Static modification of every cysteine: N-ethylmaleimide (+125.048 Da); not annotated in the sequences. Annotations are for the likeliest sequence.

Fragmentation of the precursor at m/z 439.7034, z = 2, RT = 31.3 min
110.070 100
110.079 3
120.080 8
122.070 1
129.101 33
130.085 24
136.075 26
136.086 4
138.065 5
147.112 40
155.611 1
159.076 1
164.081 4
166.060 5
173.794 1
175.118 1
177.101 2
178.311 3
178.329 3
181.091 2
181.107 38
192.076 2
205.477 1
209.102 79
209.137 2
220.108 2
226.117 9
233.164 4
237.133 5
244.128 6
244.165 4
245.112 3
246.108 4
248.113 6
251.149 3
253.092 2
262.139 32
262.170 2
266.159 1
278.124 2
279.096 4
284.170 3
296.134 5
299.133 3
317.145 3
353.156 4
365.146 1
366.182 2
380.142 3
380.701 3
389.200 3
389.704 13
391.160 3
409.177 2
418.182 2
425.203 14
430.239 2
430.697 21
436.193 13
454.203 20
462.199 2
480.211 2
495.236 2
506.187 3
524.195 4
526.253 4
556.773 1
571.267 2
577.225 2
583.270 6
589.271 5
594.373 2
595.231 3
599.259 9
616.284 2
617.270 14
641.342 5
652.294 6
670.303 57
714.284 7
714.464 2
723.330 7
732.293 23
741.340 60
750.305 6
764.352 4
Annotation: 110.070 Imm-H, 129.101 y(1)-H2O, 130.085 y(1)-NH3, 136.075 Imm-Y, 147.112 y(1), 159.076 int AS, 181.107 a(2), 209.102 b(2), 244.128 y(2)-H2O, 245.112 y(2)-NH3, 246.108 int SGT, 262.139 y(2), 278.124 b(3)-H2O, 279.096 int YD, 296.134 b(3), 317.145 int ASGT, 353.156 b(4), 380.142 int TYD, 425.203 y(3), 430.697 precursor-H2O++, 436.193 b(5)-H2O, 454.203 b(5), 526.253 y(4), 583.270 y(5), 589.271 a(6), 599.259 b(6)-H2O, 617.270 b(6), 652.294 y(6)-H2O, 670.303 y(6), 714.284 b(7)-H2O, 723.330 y(7)-H2O, 732.293 b(7), 741.340 y(7)
Leading candidate: HASGTYDK
Match probability: 0.99
Chemical formula: C37H55N11O14; Matched intensity: 80%; Cleavages seen: 7 of 7; Observed mass: 877.392 Da; Termini: one end was not made by the enzyme

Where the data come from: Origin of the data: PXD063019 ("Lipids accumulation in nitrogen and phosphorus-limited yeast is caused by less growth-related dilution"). The study covers Yarrowia lipolytica and Rhodotorula toruloides. Enzyme: trypsin. Dissociation method: HCD.